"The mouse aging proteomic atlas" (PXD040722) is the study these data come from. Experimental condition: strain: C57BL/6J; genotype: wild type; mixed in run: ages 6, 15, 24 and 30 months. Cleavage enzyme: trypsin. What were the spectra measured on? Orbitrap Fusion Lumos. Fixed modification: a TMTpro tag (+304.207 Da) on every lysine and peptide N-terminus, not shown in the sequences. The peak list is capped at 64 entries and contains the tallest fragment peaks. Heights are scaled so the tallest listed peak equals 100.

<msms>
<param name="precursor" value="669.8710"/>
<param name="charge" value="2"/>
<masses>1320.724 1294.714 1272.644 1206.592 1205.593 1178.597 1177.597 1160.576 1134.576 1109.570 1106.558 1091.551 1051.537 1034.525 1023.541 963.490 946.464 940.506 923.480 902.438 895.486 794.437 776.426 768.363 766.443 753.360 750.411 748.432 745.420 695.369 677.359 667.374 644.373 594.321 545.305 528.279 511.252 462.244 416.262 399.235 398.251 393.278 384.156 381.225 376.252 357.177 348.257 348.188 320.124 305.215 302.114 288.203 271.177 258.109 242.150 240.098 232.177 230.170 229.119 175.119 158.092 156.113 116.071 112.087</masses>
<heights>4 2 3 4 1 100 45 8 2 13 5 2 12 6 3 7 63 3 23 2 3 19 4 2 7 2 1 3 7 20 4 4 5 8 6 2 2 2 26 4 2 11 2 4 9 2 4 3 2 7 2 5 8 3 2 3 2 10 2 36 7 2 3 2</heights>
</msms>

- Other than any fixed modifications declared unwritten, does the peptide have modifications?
  Yes. What should be reported: dioxidation on W2.

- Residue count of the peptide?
  It contains 8 residues.

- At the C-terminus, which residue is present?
  It is arginine (R).

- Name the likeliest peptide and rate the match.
  1. AW[Dioxidation]TVEQLR [0.90]

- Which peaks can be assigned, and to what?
  112.087 imm R-17, 158.092 y1-17, 175.119 y1, 229.119 internal-VE, 240.098 internal-EQ-18, 242.150 internal-QL, 258.109 internal-EQ, 271.177 y2-17, 288.203 y2, 302.114 internal-W[Dioxidation]T-18, 305.215 whole tag, 320.124 internal-W[Dioxidation]T, 348.257 a1, 357.177 internal-VEQ, 376.252 b1, 398.251 y3-18, 399.235 y3-17, 416.262 y3, 528.279 y4-17, 545.305 y4, 594.321 b2, 644.373 y5, 667.374 a3, 677.359 b3-18, 695.369 b3, 745.420 y6, 766.443 a4, 776.426 b4-18, 794.437 b4, 895.486 a5, 923.480 b5, 946.464 y7-17, 963.490 y7, 1023.541 a6, 1051.537 b6

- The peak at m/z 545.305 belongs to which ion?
  That's y4 at m/z 545.305, in other words the last 4 residues (EQLR), charge 1+.

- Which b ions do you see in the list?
  b1, b2, b3, b4, b5 and b6.

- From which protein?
  Peptidyl-prolyl cis-trans isomerase FKBP3 (Fkbp3, Q62446), residues 9 to 16.

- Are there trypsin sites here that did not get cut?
  Zero missed sites.